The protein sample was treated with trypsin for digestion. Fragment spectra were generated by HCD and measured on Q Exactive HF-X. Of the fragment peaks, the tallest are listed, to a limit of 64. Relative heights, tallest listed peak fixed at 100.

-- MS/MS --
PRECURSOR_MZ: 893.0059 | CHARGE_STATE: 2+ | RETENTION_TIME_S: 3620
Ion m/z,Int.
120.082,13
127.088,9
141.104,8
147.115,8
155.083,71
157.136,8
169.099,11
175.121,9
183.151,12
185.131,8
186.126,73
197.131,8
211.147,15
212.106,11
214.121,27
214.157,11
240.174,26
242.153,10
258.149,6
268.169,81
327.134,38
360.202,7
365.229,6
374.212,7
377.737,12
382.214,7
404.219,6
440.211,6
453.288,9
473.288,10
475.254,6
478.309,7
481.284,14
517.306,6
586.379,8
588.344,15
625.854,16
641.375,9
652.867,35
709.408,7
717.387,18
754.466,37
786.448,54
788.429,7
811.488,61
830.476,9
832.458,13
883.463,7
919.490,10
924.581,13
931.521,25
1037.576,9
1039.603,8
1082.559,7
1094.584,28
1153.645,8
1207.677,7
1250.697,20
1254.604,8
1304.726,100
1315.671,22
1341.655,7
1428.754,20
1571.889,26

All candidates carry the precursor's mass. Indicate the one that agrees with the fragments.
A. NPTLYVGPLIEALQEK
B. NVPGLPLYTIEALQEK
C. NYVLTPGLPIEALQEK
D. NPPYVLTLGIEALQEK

B: NVPGLPLYTIEALQEK. Matched b and y fragment ions: 7 for A, 16 for B, 6 for C and 7 for D.

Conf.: confident
Labelled peaks:
y11 1304.726
internal PGL 268.169
a2 186.126
internal PG 155.083
y14++ 786.448
y11++ 652.867
y9 1094.584
b2 214.121
y14 1571.889
y8 931.521
b12-H2O 1250.697
y6 717.387
y5 588.344
internal LP 211.147
b5 481.284
internal LP-CO 183.151
internal LQ-CO 214.157
internal LQ 242.153
y7 830.476
internal PG-CO 127.088
internal PGLPLY 641.375
a5 453.288
y1 147.115
internal VP 197.131
internal PGLPL 478.309
y10 1207.677
internal PLY 374.212
y12++ 709.408
y2-H2O 258.149
y4 517.306
y3 404.219
Probably mixed in: AIFNSGDYSPIFNWR [z=2] - y1 175.121, b2 185.131, y6 832.458, y7 919.490, y8 1082.559, y10 1254.604